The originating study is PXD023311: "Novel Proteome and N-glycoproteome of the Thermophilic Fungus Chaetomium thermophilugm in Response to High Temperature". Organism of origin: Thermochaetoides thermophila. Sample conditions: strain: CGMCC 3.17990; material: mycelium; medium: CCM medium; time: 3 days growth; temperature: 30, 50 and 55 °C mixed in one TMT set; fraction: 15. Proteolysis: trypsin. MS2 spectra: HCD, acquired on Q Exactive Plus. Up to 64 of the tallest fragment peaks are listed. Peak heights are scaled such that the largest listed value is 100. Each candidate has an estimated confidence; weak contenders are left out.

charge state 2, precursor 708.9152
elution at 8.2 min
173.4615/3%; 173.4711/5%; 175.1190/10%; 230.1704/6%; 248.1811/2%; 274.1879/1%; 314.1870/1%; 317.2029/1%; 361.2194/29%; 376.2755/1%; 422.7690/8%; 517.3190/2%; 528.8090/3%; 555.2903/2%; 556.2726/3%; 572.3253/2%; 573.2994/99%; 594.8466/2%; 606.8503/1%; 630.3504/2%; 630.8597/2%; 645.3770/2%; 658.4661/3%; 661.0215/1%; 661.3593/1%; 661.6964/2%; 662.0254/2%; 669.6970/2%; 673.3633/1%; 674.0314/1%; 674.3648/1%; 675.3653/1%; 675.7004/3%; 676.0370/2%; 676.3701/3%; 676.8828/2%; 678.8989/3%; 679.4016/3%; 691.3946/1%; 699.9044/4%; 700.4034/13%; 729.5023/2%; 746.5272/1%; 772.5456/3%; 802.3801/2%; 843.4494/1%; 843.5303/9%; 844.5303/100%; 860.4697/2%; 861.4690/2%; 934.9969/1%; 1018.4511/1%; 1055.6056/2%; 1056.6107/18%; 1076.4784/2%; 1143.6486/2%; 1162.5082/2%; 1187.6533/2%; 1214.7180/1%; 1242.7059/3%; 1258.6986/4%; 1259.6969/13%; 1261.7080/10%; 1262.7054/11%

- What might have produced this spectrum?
  [TMT6plex]-AK[TMT6plex]ADPDSVR - firm

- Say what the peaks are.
  b4 at 844.5303, y5 at 573.2994, y3 at 361.2194, b6 at 1056.6107, prec-NH3^2 at 700.4034, y1 at 175.1190, b4^2 at 422.7690, tag ion at 230.1704, prec-H2O^2 at 699.9044, b8 at 1242.7059, y5-NH3 at 556.2726, b6^2 at 528.8090, b2 at 658.4661, b3 at 729.5023, b7^2 at 572.3253, b7 at 1143.6486, y5-H2O at 555.2903, a8 at 1214.7180, y2 at 274.1879

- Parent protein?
  Methionine aminopeptidase (CTHT_0017810, G0S2M9, Chaetomium thermophilum), residues 193 to 201.

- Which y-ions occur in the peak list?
  y1, y2, y3 and y5.

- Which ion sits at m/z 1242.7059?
  Assignment for m/z 1242.7059: b8, i.e. the first 8 residues (AKADPDSV), charge 1+.

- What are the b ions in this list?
  b2, b3, b4, b6, b7 and b8.